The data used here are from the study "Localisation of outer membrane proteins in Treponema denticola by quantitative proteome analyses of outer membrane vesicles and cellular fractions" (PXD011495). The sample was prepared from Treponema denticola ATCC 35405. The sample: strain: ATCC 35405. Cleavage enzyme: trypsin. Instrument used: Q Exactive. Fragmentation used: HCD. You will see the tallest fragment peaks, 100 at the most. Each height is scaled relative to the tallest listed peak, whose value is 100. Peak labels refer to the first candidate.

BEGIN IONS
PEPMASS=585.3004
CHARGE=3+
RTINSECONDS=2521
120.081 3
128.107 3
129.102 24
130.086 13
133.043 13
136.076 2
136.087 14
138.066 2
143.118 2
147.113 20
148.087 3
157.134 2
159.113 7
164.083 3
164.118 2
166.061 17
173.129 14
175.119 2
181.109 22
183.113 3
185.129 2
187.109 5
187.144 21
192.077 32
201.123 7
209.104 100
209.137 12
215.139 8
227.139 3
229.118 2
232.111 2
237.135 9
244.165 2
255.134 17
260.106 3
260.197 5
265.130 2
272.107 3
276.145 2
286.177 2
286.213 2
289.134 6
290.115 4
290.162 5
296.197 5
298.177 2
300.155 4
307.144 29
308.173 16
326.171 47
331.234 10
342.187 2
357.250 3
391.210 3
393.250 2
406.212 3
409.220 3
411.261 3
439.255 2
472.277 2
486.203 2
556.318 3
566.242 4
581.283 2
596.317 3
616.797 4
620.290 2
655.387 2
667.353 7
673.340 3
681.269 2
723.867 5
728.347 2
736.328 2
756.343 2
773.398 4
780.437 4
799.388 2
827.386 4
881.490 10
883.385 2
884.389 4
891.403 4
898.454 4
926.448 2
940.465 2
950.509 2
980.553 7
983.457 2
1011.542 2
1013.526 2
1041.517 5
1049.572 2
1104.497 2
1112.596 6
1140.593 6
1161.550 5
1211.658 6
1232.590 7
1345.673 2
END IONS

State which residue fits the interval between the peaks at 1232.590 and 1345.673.
Measured gap 113.083 versus residue mass 113.084: a match to leucine or isoleucine (L/I).

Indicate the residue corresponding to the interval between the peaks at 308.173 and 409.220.
The match is threonine (T): gap 101.047, residue mass 101.048.

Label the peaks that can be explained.
129.10 y1-18, 130.09 y1-17, 133.04 C(cam) immonium, 147.11 y1, 181.11 a2, 209.10 b2, 286.18 TLA internal, 289.13 y2-18, 290.12 y2-17, 290.16 b3-18, 307.14 y2, 308.17 b3, 326.17 PLD internal, 342.19 AGGR internal, 391.21 b4-18, 406.21 y3, 409.22 b4, 486.20 PLDC[Carbamidomethyl] internal, 566.24 y4, 581.28 y10^2, 616.80 y11^2, 673.34 y12^2, 681.27 y5, 723.87 y13^2, 773.40 y14^2, 891.40 y7, 1161.55 y10, 1232.59 y11, 1345.67 y12

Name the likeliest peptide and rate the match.
AHVTLAGGRPLDC[Carbamidomethyl]VC[Carbamidomethyl]K (99%)

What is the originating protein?
Tryptophanase (tnaA, Q73R41), residues 129 to 144.

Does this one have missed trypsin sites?
Zero.

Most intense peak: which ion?
For m/z 209.104, the assignment is b2: the first 2 residues (AH), charge 1+.